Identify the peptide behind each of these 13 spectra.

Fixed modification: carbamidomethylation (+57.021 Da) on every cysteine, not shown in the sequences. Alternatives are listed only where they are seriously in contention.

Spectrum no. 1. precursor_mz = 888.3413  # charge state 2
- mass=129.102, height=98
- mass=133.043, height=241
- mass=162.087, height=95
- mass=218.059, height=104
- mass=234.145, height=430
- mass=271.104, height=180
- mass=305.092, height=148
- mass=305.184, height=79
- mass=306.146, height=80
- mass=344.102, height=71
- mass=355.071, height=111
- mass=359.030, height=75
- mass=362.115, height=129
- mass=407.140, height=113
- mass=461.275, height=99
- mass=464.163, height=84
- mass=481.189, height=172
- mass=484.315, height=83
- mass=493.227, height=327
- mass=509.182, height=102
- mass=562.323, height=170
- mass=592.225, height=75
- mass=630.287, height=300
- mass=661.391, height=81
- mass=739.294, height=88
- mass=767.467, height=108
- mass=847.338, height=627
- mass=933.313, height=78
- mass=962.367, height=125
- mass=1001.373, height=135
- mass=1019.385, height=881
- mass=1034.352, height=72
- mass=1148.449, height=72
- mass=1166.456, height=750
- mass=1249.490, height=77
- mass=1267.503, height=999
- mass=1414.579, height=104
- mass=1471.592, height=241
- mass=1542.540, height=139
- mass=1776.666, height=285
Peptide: SGCGFTFGDGCHGSDSK - 0.99
Error: +0.3 ppm | Bond coverage: 10 of 16 | Neutral mass: 1774.668 Da
Ions assigned:
129.102,y1-H2O
133.043,imm(C(cam))
218.059,int. GC
234.145,y2
305.092,b3
306.146,int. GFT
344.102,b4-H2O
362.115,b4
481.189,a5
493.227,y5
509.182,b5
592.225,b6-H2O
630.287,y6
739.294,b7-H2O
847.338,y8
962.367,y9
1001.373,y10-H2O
1019.385,y10
1148.449,y11-H2O
1166.456,y11
1249.490,y12-H2O
1267.503,y12
1414.579,y13
1471.592,y14
1542.540,b15

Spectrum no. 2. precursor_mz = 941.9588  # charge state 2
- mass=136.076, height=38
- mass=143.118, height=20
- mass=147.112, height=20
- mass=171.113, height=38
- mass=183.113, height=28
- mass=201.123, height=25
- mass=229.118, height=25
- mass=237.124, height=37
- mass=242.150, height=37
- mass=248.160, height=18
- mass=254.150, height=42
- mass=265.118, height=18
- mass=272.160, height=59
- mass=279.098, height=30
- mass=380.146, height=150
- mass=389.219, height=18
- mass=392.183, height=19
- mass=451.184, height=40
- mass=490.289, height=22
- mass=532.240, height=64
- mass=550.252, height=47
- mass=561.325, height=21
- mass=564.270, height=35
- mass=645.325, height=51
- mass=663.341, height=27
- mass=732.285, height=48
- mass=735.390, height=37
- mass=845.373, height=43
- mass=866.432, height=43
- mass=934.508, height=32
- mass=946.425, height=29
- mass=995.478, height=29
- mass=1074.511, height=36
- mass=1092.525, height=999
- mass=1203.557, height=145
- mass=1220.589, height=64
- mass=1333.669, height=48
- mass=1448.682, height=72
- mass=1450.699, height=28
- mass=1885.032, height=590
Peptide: VATYDLQPEMSSAELTK - 0.99
Error: +0.0 ppm | Bond coverage: 13 of 16 | Neutral mass: 1881.903 Da
Ions assigned:
136.076,imm(Y)
143.118,a2
147.112,y1
171.113,b2
201.123,int. DL-CO
229.118,int. DL
237.124,int. TY-CO
242.150,int. LQ
248.160,y2
254.150,b3-H2O
265.118,int. TY
272.160,b3
279.098,int. YD
380.146,int. TYD
392.183,int. YDL
451.184,int. ATYD
490.289,y4
532.240,b5-H2O
550.252,b5
561.325,y5
645.325,b6-H2O
663.341,b6
735.390,y7
866.432,y8
995.478,y9
1074.511,y10-H2O
1092.525,y10
1203.557,y11-NH3
1220.589,y11
1333.669,y12
1448.682,y13

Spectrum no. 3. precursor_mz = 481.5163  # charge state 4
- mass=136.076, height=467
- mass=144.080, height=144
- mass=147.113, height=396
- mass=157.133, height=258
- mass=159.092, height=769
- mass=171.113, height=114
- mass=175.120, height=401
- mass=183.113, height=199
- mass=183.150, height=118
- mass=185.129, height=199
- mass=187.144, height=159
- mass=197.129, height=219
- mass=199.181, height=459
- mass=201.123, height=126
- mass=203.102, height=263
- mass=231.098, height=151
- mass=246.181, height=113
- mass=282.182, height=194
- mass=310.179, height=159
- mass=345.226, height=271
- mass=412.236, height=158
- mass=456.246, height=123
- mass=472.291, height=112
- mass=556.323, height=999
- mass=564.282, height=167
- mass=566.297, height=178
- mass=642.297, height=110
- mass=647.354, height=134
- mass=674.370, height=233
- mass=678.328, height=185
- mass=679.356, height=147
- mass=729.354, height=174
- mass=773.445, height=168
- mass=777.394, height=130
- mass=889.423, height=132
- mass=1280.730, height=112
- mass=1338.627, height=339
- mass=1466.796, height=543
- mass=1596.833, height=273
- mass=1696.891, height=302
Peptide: LLTEGEKIEHVDEALVK - 0.90
Error: +0.0 ppm | Bond coverage: 7 of 16 | Neutral mass: 1922.036 Da
Ions assigned:
147.113,y1
199.181,a2
246.181,y2
566.297,y15(3+)
674.370,y6
773.445,y7
1280.730,y11
1466.796,y13
1696.891,y15

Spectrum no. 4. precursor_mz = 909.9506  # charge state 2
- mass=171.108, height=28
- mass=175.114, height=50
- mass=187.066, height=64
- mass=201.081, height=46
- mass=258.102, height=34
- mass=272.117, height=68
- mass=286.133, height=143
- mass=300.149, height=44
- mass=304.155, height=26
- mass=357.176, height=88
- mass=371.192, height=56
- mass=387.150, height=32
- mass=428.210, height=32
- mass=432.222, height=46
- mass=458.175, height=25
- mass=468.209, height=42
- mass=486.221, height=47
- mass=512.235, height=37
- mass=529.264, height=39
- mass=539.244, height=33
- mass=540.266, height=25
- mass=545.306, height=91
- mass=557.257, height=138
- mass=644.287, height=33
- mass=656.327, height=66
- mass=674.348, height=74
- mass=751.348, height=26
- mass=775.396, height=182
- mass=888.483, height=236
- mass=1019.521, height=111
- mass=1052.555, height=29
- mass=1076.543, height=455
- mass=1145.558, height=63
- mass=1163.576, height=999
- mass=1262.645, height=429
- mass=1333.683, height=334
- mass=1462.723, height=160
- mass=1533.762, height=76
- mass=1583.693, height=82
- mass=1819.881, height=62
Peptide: GEVAEAVSGMLTELQER - 0.99
Error: +2.0 ppm | Bond coverage: 12 of 16 | Neutral mass: 1817.887 Da
Ions assigned:
357.176,b4
371.192,int. ELQ
432.222,y3
468.209,b5-H2O
486.221,b5
529.264,a6
539.244,b6-H2O
545.306,y4
557.257,b6
656.327,b7
674.348,y5
775.396,y6
888.483,y7
1019.521,y8
1076.543,y9
1145.558,b12
1163.576,y10
1262.645,y11
1333.683,y12
1462.723,y13
1533.762,y14

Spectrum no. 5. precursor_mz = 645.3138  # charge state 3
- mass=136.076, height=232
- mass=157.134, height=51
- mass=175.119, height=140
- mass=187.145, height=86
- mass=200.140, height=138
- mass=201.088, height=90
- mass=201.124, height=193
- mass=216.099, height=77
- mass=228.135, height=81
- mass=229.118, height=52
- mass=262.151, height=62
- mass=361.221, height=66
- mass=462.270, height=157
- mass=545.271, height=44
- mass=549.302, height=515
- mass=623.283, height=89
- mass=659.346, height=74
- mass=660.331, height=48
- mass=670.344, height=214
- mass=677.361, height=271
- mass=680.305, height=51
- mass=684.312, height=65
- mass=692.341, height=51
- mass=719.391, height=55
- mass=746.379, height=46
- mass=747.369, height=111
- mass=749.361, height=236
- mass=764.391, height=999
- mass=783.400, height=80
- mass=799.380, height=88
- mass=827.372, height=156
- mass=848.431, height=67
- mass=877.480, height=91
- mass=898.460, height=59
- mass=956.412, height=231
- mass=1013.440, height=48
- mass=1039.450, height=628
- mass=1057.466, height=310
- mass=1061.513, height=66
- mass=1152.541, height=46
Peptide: DLQEHGFETISQSTVSR - 0.99
Error: +0.9 ppm | Bond coverage: 13 of 16 | Neutral mass: 1932.920 Da
Ions assigned:
175.119,y1
201.124,a2
216.099,int. SQ
229.118,b2
262.151,y2
361.221,y3
462.270,y4
549.302,y5
623.283,b5
659.346,y6-H2O
660.331,y6-NH3
677.361,y6
680.305,b6
684.312,b12-H2O(2+)
746.379,y7-H2O
747.369,y7-NH3
764.391,y7
799.380,a7
827.372,b7
877.480,y8
956.412,b8
1039.450,b9-H2O
1057.466,b9
1152.541,b10-H2O

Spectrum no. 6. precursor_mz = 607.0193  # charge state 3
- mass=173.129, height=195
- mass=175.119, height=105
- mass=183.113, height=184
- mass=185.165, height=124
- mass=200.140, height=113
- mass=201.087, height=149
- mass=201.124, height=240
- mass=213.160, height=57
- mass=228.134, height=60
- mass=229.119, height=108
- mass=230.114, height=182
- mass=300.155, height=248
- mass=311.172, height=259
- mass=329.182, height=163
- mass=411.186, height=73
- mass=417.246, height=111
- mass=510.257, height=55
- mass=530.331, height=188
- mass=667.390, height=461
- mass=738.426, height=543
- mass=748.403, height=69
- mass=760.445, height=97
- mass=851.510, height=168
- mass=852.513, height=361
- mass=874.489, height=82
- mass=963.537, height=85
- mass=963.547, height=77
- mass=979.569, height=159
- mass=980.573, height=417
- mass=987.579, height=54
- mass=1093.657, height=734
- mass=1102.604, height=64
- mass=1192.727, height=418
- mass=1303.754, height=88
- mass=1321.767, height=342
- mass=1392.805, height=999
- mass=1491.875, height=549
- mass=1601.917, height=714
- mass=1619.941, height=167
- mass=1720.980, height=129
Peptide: VTQVAEVLQLAHLLER - 0.99
Error: -0.1 ppm | Bond coverage: 9 of 15 | Neutral mass: 1818.036 Da
Ions assigned:
173.129,a2
175.119,y1
183.113,b2-H2O
201.124,b2
300.155,int. VAE
311.172,b3-H2O
329.182,b3
417.246,y3
530.331,y4
667.390,y5
738.426,y6
851.510,y7
979.569,y8
1601.917,y14-NH3

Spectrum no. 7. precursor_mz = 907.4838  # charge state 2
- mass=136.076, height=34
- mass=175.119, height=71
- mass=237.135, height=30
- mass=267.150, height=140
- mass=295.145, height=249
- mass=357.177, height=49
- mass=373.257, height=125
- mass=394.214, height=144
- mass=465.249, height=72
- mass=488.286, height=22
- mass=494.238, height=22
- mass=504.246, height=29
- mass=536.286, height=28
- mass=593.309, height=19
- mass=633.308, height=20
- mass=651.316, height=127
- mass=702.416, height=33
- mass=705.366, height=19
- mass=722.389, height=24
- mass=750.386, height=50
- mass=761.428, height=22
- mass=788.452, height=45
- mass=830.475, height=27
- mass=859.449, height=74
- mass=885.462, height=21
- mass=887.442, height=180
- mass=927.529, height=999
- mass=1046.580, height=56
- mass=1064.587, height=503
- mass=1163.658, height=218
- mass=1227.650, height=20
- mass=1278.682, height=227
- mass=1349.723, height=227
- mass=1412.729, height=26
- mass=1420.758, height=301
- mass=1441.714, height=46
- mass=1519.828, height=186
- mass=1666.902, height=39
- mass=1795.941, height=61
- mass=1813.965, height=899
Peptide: FFVAADVHPQTLDVVR - 0.99
Error: +0.4 ppm | Bond coverage: 13 of 15 | Neutral mass: 1812.953 Da
Ions assigned:
175.119,y1
237.135,int. VH
267.150,a2
295.145,b2
357.177,int. VAAD
373.257,y3
394.214,b3
465.249,b4
488.286,y4
536.286,b5
633.308,b6-H2O
651.316,b6
702.416,y6
722.389,a7
750.386,b7
830.475,y7
859.449,a8
887.442,b8
927.529,y8
1046.580,y9-H2O
1064.587,y9
1163.658,y10
1278.682,y11
1349.723,y12
1420.758,y13
1441.714,b13
1519.828,y14
1666.902,y15
1813.965,p

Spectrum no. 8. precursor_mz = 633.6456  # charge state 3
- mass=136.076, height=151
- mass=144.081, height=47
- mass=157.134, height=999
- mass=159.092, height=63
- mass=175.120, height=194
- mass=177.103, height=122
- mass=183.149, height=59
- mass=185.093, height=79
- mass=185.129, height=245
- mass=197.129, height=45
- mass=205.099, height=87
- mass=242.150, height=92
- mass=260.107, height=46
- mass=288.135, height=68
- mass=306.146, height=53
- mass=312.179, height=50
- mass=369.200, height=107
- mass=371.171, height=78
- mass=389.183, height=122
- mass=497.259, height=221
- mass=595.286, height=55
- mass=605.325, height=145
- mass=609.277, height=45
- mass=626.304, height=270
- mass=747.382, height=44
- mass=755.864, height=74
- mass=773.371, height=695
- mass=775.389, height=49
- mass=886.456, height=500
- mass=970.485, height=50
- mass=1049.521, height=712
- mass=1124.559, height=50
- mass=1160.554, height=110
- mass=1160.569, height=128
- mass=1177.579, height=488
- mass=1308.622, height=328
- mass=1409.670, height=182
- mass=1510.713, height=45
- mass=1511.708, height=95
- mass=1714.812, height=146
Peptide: AIGFTTMQYLFEQGHR - 0.99
Error: +0.2 ppm | Bond coverage: 14 of 15 | Neutral mass: 1897.915 Da
Ions assigned:
136.076,imm(Y)
157.134,a2
175.120,y1
177.103,int. GF-CO
185.129,b2
205.099,int. GF
242.150,b3
260.107,int. MQ
288.135,int. GFT-H2O
306.146,int. GFT
312.179,y2
369.200,y3
497.259,y4
609.277,y5-NH3
626.304,y5
755.864,y12(2+)
773.371,y6
886.456,y7
1049.521,y8
1160.554,y9-NH3
1177.579,y9
1308.622,y10
1409.670,y11
1510.713,y12
1714.812,y14

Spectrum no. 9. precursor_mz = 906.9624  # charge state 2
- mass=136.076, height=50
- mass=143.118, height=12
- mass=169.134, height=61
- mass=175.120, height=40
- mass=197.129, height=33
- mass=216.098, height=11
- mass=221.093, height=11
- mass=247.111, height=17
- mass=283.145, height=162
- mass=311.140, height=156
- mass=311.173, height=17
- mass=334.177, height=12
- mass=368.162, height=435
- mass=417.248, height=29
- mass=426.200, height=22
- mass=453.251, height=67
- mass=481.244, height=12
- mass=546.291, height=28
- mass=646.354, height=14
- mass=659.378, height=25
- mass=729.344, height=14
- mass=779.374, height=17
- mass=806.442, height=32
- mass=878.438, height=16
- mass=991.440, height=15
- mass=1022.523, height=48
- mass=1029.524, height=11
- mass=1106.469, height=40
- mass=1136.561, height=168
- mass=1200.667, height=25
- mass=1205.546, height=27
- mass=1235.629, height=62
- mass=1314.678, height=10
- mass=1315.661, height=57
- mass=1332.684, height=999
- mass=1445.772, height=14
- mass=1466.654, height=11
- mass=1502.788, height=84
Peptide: FYGLPVNDTFIELER - 0.99
Error: +0.5 ppm | Bond coverage: 11 of 14 | Neutral mass: 1811.910 Da
Ions assigned:
136.076,imm(Y)
169.134,int. PV-CO
175.120,y1
197.129,int. PV
221.093,int. YG
283.145,a2
311.140,b2
311.173,int. PVN
334.177,int. YGL
368.162,b3
417.248,y3
426.200,int. PVND
453.251,a4
481.244,b4
546.291,y4
659.378,y5
806.442,y6
1022.523,y8
1136.561,y9
1235.629,y10
1314.678,y11-H2O
1315.661,y11-NH3
1332.684,y11
1445.772,y12
1502.788,y13

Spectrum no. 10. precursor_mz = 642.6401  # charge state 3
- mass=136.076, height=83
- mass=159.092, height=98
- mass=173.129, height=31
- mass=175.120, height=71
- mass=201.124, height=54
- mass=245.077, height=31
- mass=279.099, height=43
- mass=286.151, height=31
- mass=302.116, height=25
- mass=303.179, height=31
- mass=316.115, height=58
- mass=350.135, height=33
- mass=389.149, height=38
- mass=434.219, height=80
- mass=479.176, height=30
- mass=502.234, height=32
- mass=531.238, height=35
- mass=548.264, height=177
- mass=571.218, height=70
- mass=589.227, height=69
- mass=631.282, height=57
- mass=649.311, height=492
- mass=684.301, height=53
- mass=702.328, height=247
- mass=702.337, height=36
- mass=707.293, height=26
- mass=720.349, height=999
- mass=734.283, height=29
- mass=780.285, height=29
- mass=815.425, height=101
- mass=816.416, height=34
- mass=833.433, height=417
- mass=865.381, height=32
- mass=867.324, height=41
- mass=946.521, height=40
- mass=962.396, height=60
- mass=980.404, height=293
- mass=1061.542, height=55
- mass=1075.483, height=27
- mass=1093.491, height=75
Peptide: ISWDEAYDIIATNMQR - 0.99
Error: -0.2 ppm | Bond coverage: 12 of 15 | Neutral mass: 1924.898 Da
Ions assigned:
136.076,imm(Y)
159.092,imm(W)
173.129,a2
175.120,y1
201.124,b2
245.077,int. DE
279.099,int. YD
286.151,y2-NH3
302.116,int. WD
303.179,y2
316.115,int. DEA
350.135,int. AYD
389.149,int. SWD
434.219,y3
479.176,int. DEAY
502.234,b4
531.238,y4-NH3
548.264,y4
631.282,b5
649.311,y5
684.301,b6-H2O
702.337,y6-H2O
720.349,y6
815.425,y7-H2O
816.416,y7-NH3
833.433,y7
865.381,b7
946.521,y8
962.396,b8-H2O
980.404,b8
1061.542,y9
1075.483,b9-H2O
1093.491,b9

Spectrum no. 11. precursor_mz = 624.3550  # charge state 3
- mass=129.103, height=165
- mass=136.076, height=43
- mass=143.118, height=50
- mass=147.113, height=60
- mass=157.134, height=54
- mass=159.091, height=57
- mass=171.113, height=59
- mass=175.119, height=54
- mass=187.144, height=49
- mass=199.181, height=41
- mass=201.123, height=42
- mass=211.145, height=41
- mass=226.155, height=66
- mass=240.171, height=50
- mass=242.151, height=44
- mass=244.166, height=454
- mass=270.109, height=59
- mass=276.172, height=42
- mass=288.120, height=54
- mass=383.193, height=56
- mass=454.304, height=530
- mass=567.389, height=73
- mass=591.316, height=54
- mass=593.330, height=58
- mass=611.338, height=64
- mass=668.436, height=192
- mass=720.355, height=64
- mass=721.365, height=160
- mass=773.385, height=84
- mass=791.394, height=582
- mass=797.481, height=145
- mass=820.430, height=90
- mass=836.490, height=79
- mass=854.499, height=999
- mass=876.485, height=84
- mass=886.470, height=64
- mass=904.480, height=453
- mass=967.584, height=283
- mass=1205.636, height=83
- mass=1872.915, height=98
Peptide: FKESVEAILGETLPLPK - 0.99
Error: -1.1 ppm | Bond coverage: 12 of 16 | Neutral mass: 1870.043 Da
Ions assigned:
129.103,y1-H2O
143.118,int. LG-CO
147.113,y1
171.113,int. LG
211.145,int. LP
226.155,y2-H2O
244.166,y2
270.109,int. GET-H2O
276.172,b2
288.120,int. GET
454.304,y4
567.389,y5
591.316,b5
668.436,y6
720.355,b6
773.385,b7-H2O
791.394,b7
797.481,y7
836.490,y8-H2O
854.499,y8
876.485,a8
886.470,b8-H2O
904.480,b8
967.584,y9

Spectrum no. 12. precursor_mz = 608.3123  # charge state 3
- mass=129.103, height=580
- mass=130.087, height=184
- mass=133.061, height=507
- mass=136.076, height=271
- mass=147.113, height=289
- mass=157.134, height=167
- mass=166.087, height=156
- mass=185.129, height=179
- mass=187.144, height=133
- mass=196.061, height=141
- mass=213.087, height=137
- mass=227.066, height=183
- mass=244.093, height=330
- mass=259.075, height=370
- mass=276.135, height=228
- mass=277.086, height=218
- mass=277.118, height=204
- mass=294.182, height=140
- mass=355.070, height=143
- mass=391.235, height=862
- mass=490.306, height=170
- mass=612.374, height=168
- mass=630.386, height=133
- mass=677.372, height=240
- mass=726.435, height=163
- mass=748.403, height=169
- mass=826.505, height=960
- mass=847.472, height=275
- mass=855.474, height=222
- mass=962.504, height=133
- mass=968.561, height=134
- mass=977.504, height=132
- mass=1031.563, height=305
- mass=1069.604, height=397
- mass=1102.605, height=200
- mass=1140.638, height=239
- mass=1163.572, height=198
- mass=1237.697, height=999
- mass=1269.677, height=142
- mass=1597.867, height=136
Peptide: KIDAALAEKEAELM[Oxidation]QF - 0.90
Error: -1.7 ppm | Bond coverage: 5 of 15 | Neutral mass: 1821.915 Da
Ions assigned:
166.087,y1
276.135,y2-H2O
277.118,y2-NH3
612.374,b6
1069.604,b10
1140.638,b11
1269.677,b12

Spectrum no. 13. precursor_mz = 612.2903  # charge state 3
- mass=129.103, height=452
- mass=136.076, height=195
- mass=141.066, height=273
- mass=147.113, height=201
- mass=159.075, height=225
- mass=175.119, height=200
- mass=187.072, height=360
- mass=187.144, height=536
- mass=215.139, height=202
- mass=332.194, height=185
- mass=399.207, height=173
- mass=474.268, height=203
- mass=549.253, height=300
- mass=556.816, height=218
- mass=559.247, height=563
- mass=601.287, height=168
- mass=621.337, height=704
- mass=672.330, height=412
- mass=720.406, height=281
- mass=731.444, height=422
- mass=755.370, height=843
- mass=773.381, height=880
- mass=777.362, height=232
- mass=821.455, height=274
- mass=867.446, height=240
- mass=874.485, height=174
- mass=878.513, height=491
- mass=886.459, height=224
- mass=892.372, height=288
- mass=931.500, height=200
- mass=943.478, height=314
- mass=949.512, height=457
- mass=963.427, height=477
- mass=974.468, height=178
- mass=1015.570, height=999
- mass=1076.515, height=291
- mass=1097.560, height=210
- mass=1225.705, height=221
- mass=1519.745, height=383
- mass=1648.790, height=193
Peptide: ADESIDKLADEVDESAK - 0.99
Error: +0.6 ppm | Bond coverage: 8 of 16 | Neutral mass: 1833.849 Da
Ions assigned:
129.103,y1-H2O
147.113,y1
159.075,a2
187.072,b2
549.253,y5
777.362,y7
943.478,b9
963.427,y9
1076.515,y10
1519.745,y14
1648.790,y15

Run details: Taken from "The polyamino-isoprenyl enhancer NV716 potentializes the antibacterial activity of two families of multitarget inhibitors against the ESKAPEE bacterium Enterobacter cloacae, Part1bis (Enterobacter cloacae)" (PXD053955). organism=Enterobacter cloacae. The study tests whether the membrane-permeabilizing enhancer NV716 lets oxadiazolone (OX) and cyclipostin/cyclophostin (CyC) inhibitors act on Enterobacter cloacae. It identifies their protein targets by click-chemistry activity-based protein profiling. Cultures were treated with alkyne probes iBPyneOX or CyC32yne plus NV716, or DMSO plus NV716 as the control. Biotin-clicked proteins were enriched on streptavidin and compared by label-free quantification. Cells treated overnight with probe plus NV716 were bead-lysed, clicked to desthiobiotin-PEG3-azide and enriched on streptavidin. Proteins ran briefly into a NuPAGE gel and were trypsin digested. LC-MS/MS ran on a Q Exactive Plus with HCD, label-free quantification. Protein digestion was performed with trypsin. Measurements were performed with Q Exactive Plus as the instrument. Fragment m/z values are singly charged equivalents where a charge could be assigned, and as recorded otherwise.